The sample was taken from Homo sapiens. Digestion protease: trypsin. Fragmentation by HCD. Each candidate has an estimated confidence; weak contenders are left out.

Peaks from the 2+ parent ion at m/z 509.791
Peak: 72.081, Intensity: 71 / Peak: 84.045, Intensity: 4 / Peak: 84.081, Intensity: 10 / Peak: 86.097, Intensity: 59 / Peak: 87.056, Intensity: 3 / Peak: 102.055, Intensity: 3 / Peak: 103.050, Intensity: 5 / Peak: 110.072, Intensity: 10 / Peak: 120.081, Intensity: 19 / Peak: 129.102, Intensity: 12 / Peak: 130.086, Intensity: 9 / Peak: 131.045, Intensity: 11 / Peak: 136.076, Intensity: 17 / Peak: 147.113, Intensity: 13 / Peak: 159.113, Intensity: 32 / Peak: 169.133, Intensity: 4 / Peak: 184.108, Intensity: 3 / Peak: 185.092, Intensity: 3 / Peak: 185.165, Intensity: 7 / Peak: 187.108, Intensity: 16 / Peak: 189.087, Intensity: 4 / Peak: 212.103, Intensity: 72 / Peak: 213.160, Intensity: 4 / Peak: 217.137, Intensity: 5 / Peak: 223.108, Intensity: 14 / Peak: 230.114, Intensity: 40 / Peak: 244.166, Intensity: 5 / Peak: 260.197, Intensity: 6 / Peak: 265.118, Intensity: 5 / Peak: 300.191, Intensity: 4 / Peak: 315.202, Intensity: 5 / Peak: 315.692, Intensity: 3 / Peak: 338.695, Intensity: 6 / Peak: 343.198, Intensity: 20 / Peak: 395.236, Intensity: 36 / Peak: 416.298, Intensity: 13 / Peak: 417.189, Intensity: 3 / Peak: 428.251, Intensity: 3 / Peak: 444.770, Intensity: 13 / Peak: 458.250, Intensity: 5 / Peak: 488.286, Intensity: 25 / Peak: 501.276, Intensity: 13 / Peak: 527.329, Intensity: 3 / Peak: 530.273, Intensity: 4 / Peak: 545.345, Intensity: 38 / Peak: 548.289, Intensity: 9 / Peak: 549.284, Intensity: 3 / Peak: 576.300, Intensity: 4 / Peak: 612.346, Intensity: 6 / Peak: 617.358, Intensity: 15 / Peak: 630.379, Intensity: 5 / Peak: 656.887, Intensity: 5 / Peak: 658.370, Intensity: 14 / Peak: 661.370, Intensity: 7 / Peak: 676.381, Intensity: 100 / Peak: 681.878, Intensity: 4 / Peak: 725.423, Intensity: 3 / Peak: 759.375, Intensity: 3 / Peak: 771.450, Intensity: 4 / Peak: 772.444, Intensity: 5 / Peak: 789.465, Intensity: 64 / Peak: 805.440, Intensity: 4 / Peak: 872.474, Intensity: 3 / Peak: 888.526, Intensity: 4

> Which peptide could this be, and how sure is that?
(+43.01)-SVLMERLK (99%)

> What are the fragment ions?
676.38  y5
212.10  b2-H2O
72.08  imm(V)
789.47  y6
86.10  imm(L/I)
230.11  b2
545.35  y4
395.24  y6++
343.20  b3
658.37  y5-H2O
147.11  y1
416.30  y3
501.28  parent-NH3++
444.77  y7++
129.10  y1-H2O
131.05  b1
84.08  imm(K-NH3)
130.09  y1-NH3
185.17  int. VL-CO
338.70  y5++
260.20  y2
772.44  y6-NH3
103.05  a1
315.20  a3
530.27  int. LMER
888.53  y7
771.45  y6-H2O
84.05  imm(E-H2O)
213.16  int. VL
527.33  y4-H2O
417.19  int. MER
872.47  b7
759.38  b6
102.06  imm(E)

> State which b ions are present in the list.
b1, b2, b3, b6 and b7.

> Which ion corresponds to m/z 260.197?
The m/z 260.197 peak is y2, meaning the last 2 residues (LK), charge 1+.

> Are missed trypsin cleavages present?
No cut occurred after R6, so the count is 1.